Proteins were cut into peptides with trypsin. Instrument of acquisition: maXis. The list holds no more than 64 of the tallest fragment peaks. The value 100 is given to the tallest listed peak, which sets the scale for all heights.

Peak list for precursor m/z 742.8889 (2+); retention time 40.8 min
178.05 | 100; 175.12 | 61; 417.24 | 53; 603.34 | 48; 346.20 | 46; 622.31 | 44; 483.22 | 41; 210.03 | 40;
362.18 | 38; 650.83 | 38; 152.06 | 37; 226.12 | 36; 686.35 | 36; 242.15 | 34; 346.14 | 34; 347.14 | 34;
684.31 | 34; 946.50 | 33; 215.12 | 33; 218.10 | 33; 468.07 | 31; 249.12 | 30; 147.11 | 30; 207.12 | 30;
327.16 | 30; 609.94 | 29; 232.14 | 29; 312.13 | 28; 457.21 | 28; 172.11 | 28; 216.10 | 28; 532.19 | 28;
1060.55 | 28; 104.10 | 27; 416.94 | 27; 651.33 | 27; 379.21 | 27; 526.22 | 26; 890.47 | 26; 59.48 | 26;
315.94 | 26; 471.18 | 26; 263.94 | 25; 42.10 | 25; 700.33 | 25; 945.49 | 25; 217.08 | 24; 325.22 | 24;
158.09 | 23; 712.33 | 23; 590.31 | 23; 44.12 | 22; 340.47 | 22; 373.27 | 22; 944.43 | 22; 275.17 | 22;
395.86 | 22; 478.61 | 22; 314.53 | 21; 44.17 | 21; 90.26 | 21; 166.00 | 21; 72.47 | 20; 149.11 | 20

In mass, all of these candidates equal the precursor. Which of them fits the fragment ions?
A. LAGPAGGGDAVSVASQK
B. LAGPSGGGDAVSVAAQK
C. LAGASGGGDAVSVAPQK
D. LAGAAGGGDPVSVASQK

Answer: B, LAGPSGGGDAVSVAAQK.

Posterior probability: 0.99
Ions assigned:
* 417.24 = y4
* 603.34 = y6
* 346.20 = y3
* 622.31 = y14(2+)
* 650.83 = y15(2+)
* 226.12 = int. AGP
* 686.35 = y16(2+)
* 242.15 = b3
* 147.11 = y1
* 471.18 = int. PSGGGD
* 945.49 = y10
* 712.33 = b9
* 275.17 = y2